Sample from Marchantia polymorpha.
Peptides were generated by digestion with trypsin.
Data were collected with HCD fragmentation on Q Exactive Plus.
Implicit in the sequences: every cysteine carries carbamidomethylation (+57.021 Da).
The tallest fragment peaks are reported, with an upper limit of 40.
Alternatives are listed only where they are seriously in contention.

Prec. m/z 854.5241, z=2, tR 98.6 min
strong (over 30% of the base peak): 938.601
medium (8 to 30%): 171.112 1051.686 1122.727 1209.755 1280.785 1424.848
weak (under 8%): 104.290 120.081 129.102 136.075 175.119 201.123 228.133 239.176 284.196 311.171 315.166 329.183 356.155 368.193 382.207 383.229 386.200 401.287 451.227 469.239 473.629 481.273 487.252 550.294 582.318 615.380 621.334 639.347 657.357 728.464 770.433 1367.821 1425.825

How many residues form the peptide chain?
The peptide is 17 residues long.

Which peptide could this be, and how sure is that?
* VAIGSASAIPILVDLIR	99%

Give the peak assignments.
175.12 -> y_1 +R, 401.29 -> y_3 +LI, 615.38 -> y_5 +VD, 728.46 -> y_6 +L, 938.60 -> y_8 +PI, 1051.69 -> y_9 +I, 1122.73 -> y_10 +A, 1209.76 -> y_11 +S, 1280.79 -> y_12 +A, 1367.82 -> y_13 +S, 1424.85 -> y_14 +G, 171.11 -> b_2 +VA, 284.20 -> b_3 +I, 657.36 -> b_8, 770.43 -> b_9 +I, 481.27 -> b_6-H2O, 639.35 -> b_8-H2O, 329.18 -> int. AIGS

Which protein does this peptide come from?
RING-type E3 ubiquitin transferase (AXG93_3352s1000, A0A176VB93), residues 569 to 585; it is shared, with other genes numbering 2.

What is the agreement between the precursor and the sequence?
The error is +2.5 ppm, given a calculated m/z of 854.5220.

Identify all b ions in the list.
b2, b3, b8 and b9.